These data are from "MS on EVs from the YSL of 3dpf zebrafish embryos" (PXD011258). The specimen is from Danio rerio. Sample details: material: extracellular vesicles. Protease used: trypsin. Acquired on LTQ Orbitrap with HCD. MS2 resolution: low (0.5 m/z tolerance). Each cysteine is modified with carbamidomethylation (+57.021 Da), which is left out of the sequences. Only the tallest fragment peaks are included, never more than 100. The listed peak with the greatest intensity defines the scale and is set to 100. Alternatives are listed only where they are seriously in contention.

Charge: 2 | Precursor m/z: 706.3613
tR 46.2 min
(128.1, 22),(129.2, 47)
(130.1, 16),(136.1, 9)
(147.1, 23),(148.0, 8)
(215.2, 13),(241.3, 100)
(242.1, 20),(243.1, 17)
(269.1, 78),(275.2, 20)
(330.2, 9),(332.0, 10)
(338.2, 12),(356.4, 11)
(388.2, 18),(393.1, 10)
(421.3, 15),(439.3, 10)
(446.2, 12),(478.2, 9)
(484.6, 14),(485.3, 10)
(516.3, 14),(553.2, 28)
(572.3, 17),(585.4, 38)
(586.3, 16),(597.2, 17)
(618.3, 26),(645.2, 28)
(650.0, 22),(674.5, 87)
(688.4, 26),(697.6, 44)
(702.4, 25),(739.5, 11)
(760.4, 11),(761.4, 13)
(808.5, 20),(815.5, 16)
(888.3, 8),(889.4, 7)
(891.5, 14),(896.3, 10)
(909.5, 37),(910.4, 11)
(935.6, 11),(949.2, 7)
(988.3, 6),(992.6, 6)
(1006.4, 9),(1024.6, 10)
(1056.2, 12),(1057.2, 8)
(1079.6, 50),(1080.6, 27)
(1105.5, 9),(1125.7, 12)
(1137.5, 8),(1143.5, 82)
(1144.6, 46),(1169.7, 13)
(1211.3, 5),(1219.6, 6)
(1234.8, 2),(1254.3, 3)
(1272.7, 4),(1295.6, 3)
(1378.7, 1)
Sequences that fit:
  [Delta:H(2)C(2)]-LESM[Oxidation]TYEQLKK (favoured)
Precursor neutral mass: 1410.708 Da
Ions assigned:
ion	m/z
y1	147.1
y2	275.2
y3	388.2
y4	516.3
y6	808.5
y7	909.5
y9	1143.5
y9++	572.3
y10	1272.7
b2	269.1
b7	896.3
b9	1137.5
b3-H2O	338.2
b4-H2O	485.3
b8-H2O	1006.4
a2	241.3
y1-H2O or y2-H2O++	129.2
p-H2O++	697.6
imm. Y	136.1
y7 iso1	910.4
y9 iso1	1144.6